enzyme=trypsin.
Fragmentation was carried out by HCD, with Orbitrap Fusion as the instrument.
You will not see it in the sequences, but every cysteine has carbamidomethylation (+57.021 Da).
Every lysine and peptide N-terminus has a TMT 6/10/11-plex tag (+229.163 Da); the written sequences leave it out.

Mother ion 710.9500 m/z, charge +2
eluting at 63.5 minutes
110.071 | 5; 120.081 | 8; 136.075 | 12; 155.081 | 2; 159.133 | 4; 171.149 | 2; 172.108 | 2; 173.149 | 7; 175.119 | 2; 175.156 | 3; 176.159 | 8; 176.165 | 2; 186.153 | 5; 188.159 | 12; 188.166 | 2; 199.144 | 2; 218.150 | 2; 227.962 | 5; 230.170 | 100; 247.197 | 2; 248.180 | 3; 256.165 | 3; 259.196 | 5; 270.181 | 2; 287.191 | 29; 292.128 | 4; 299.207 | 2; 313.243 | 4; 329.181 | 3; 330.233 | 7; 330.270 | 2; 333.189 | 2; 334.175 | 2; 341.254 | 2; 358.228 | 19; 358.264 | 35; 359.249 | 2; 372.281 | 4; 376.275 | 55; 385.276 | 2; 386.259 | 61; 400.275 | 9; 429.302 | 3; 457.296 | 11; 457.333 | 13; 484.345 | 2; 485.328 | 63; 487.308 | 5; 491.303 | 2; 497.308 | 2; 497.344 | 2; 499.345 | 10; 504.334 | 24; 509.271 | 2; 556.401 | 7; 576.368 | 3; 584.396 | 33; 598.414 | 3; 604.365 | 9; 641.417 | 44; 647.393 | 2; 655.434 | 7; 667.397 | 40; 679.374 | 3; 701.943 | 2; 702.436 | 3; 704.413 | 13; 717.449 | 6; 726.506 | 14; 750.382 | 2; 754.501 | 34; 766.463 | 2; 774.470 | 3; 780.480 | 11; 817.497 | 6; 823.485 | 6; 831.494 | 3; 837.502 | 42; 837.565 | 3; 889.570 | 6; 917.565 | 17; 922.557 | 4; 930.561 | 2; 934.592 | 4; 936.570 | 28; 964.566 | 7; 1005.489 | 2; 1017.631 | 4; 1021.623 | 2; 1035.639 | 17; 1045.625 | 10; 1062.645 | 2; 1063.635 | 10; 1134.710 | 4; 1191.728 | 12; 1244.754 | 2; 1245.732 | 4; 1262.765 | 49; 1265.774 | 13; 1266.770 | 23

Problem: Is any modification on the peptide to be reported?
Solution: No reportable modification.

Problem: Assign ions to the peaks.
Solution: immonium Y 136.08; int(VV-CO) 171.15; int(VV) 199.14; whole tag 230.17; int(VVG) 256.17; a1 259.20; int(VGL) 270.18; b1 287.19; int(YQ) 292.13; int(GLY) 334.18; a2 358.26; y1-NH3 359.25; y1 376.28; b2 386.26; a3 457.33; b3 485.33; y2-NH3 487.31; y2 504.33; a4 556.40; b4 584.40; b5 641.42; y3 667.40; p-H2O++ 701.94; p-NH3++ 702.44; a6 726.51; b6 754.50; y4 780.48; y5 837.50; a7 889.57; b7 917.57; y6 936.57; a8 1017.63; y7 1035.64; b8 1045.63; y8 1134.71

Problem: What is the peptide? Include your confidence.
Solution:
- GVVVGLYQK (confidence 99%)